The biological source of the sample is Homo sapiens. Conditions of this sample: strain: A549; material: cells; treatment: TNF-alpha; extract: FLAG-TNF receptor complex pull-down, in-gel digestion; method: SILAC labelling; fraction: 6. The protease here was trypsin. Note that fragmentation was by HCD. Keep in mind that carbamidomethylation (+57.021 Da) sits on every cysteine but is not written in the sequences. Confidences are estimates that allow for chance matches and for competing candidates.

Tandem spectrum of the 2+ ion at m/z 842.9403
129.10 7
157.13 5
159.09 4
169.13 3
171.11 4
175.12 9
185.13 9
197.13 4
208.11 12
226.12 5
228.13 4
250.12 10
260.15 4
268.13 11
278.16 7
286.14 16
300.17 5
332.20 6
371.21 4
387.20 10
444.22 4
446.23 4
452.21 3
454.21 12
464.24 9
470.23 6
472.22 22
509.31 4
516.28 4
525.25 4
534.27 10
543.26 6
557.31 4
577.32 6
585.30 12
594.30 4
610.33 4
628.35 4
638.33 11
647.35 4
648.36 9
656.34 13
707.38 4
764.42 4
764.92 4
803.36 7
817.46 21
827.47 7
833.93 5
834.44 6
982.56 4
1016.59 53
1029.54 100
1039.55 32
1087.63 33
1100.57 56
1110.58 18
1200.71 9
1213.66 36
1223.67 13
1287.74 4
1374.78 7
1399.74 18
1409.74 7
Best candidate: (ac)-DKWLAPDGLIFPDR 0.99
Modified residues: acetylation on the N-terminus | Elemental formula: C79H117N19O22 | Error: +2.4 ppm | Share of listed intensity explained: 57% | Bond coverage: 10 of 13 | Protein: Protein arginine N-methyltransferase 1 (PRMT1, Q99873) | Residues: 182-195 | Order not shown by the fragments: P6-D7, G8-L9, P12-D13
Peak identities: 157.13 [int LA-CO], 159.09 [imm. W], 171.11 [int GL], 175.12 [y1], 185.13 [int LA], 268.13 [b2-H2O], 286.14 [b2], 300.17 [int WL], 371.21 [int WLA], 387.20 [y3], 444.22 [a3], 454.21 [b3-H2O], 472.22 [b3], 534.27 [y4], 557.31 [a4], 585.30 [b4], 628.35 [a5], 638.33 [b5-H2O], 647.35 [y5], 656.34 [b5], 764.42 [y13++], 764.92 [y13++ isotope], 817.46 [y7], 833.93 [p-H2O++], 834.44 [p-H2O++ isotope], 1029.54 [y9], 1100.57 [y10], 1213.66 [y11], 1399.74 [y12]